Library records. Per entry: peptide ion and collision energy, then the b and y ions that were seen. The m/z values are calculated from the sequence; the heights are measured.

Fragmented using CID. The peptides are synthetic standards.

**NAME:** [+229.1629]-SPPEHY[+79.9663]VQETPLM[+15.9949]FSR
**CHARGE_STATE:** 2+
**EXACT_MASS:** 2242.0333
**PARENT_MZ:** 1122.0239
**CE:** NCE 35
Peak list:
317.202:4 "b1"
409.219:4 "y3"
414.255:2 "b2"
556.255:2 "y4"
612.308:2 "y10++"
624.287:1 "b8++"
640.350:11 "b4"
766.392:21 "y6"
777.409:5 "b5"
787.858:1 "b11++"
802.352:1 "y12++"
844.400:2 "b12++"
867.439:22 "y7"
915.400:20 "y14++"
917.918:1 "b13++"
963.926:100 "y15++"
996.482:6 "y8"
1020.439:6 "b6"
1034.968:4 "b15++"
1223.609:5 "y10"
1247.566:4 "b8"
1376.609:21 "b9"
1466.639:4 "y11"
1477.656:6 "b10"
1603.698:9 "y12"
1687.793:2 "b12"
1732.740:1 "y13"
1829.793:6 "y14"
1926.846:21 "y15"

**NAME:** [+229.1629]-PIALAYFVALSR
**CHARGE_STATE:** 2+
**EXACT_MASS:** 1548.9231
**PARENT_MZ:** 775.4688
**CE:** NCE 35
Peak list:
262.151:2 "y2"
327.223:2 "b1"
375.235:4 "y3"
440.307:61 "b2"
446.272:9 "y4"
511.344:84 "b3"
545.341:10 "y5"
624.428:69 "b4"
692.409:24 "y6"
695.465:88 "b5"
855.472:57 "y7"
858.529:89 "b6"
926.509:100 "y8"
1005.597:58 "b7"
1039.594:90 "y9"
1104.666:34 "b8"
1110.631:95 "y10"
1175.703:37 "b9"
1223.715:23 "y11"
1288.787:8 "b10"
1375.819:11 "b11"

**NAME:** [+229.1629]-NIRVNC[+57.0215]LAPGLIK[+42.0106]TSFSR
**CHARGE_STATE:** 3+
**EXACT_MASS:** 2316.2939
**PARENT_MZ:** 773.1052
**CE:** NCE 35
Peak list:
248.629:1 "y4++"
262.151:1 "y2"
307.203:2 "b3++"
344.213:4 "b1"
356.737:2 "b4++"
384.206:2 "y6++"
409.219:3 "y3"
413.758:3 "b5++"
440.748:3 "y7++"
457.297:4 "b2"
493.774:31 "b6++"
496.251:10 "y4"
497.290:5 "y8++"
550.316:45 "b7++"
574.327:35 "y10++"
585.834:100 "b8++"
597.299:26 "y5"
609.846:4 "y11++"
613.398:3 "b3"
634.361:8 "b9++"
662.872:30 "b10++"
666.388:1 "y12++"
712.467:5 "b4"
719.414:38 "b11++"
746.403:7 "y13++"
767.405:7 "y6"
775.956:5 "b12++"
803.424:7 "y14++"
826.510:3 "b5"
852.959:3 "y15++"
861.008:12 "b13++"
880.489:29 "y7"
911.532:7 "b14++"
931.009:5 "y16++"
955.048:5 "b15++"
986.540:8 "b6"
987.551:15 "y17++"
993.573:10 "y8"
1028.582:6 "b16++"
1050.594:16 "y9"
1072.098:20 "b17++"
1099.624:8 "b7"
1147.647:84 "y10"
1170.661:46 "b8"
1218.684:14 "y11"
1324.736:2 "b10"
1331.768:3 "y12"
1437.820:2 "b11"
1550.904:2 "b12"

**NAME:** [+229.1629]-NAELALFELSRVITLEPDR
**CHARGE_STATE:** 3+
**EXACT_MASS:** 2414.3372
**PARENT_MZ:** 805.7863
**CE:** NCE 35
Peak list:
344.213:6 "b1"
387.199:28 "y3"
415.250:4 "b2"
422.232:1 "y7++"
516.241:4 "y4"
544.293:12 "b3"
593.333:1 "y10++"
629.325:4 "y5"
649.875:17 "y11++"
657.377:9 "b4"
714.396:2 "y12++"
728.414:18 "b5"
730.373:10 "y6"
737.417:15 "b11++"
786.951:3 "b12++"
787.930:10 "y13++"
841.498:17 "b6"
843.457:28 "y7"
844.473:17 "y14++"
879.991:5 "y15++"
894.017:18 "b14++"
936.533:17 "y16++"
942.525:18 "y8"
950.559:21 "b15++"
988.567:5 "b7"
1001.054:15 "y17++"
1015.080:100 "b16++"
1036.573:11 "y18++"
1063.607:1 "b17++"
1117.609:9 "b8"
1121.120:52 "b18++"
1230.693:2 "b9"
1685.979:1 "b13"
1687.938:1 "y14"

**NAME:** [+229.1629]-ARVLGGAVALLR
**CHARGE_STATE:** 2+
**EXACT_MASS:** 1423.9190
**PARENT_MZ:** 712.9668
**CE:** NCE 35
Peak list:
288.203:3 "y2"
301.207:5 "b1"
401.287:2 "y3"
427.774:6 "b7++"
435.282:1 "y9++"
457.308:11 "b2"
472.324:4 "y4"
477.308:25 "b8++"
512.827:100 "b9++"
556.377:3 "b3"
562.867:6 "y11++"
569.369:59 "b10++"
571.393:3 "y5"
625.911:46 "b11++"
642.430:4 "y6"
669.461:5 "b4"
726.482:2 "b5"
756.473:13 "y8"
783.504:2 "b6"
854.541:8 "b7"
869.557:22 "y9"
953.609:11 "b8"
968.625:35 "y10"
1024.646:27 "b9"
1124.726:1 "y11"
1137.731:25 "b10"
1250.815:48 "b11"

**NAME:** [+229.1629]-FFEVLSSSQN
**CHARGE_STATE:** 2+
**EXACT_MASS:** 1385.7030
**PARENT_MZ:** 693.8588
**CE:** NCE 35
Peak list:
261.119:7 "y2"
348.151:10 "y3"
377.239:3 "b1"
435.183:17 "y4"
522.215:52 "y5"
524.307:5 "b2"
635.299:26 "y6"
653.350:15 "b3"
734.368:7 "y7"
752.418:41 "b4"
863.411:3 "y8"
865.502:100 "b5"
952.534:55 "b6"
1010.479:2 "y9"
1039.566:30 "b7"
1126.598:23 "b8"
1254.657:4 "b9"

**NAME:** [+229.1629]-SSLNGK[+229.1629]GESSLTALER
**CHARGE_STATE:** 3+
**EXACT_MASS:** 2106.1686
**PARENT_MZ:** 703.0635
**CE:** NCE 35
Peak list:
317.202:5 "b1"
404.234:7 "b2"
417.246:2 "y3"
488.283:5 "y4"
517.318:11 "b3"
523.324:12 "b6++"
551.835:7 "b7++"
589.330:9 "y5"
616.356:46 "b8++"
631.361:12 "b4"
659.872:16 "b9++"
688.383:25 "b5"
710.404:4 "y11++"
738.915:20 "y12++"
759.930:27 "b11++"
789.446:7 "y7"
795.936:23 "y13++"
810.454:25 "b12++"
845.972:54 "b13++"
852.478:14 "y14++"
876.479:27 "y8"
895.994:29 "y15++"
902.514:34 "b14++"
967.036:100 "b15++"
1005.521:4 "y9"
1045.641:2 "b6"
1062.543:14 "y10"